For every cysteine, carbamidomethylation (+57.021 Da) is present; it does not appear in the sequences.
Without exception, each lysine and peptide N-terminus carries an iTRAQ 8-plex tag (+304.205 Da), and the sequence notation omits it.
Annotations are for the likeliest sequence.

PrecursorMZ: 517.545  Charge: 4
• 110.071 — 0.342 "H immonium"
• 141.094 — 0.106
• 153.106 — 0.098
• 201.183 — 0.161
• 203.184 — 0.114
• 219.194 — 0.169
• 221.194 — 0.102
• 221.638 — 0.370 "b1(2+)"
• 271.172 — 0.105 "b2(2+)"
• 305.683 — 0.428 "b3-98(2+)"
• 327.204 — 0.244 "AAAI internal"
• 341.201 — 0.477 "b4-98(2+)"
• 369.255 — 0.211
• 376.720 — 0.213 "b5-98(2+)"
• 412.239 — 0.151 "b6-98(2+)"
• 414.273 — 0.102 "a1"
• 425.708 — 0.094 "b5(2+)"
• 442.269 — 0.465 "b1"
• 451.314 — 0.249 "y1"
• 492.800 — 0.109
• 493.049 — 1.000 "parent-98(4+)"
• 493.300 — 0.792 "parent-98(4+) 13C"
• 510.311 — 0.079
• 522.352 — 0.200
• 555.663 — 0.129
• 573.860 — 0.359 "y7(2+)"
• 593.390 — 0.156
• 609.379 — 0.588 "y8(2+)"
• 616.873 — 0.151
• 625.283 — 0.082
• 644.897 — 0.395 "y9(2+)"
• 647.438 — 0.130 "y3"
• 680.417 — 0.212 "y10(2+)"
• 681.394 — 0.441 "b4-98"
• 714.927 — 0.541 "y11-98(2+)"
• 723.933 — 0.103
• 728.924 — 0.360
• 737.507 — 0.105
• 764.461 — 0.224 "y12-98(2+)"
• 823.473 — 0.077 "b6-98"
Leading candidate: HVS[Phospho]AAAITERPVK
Confidence: near certain, 99%
Mods: phosphorylation on S3
Formula: C74[13C]14H152N25[15N]2O27P
Intensity explained: 77%
Bonds covered: 8 of 12
Measured neutral mass: 2066.151 Da

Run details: The sample is from Phaeodactylum tricornutum. The instrument used was LTQ Orbitrap Velos.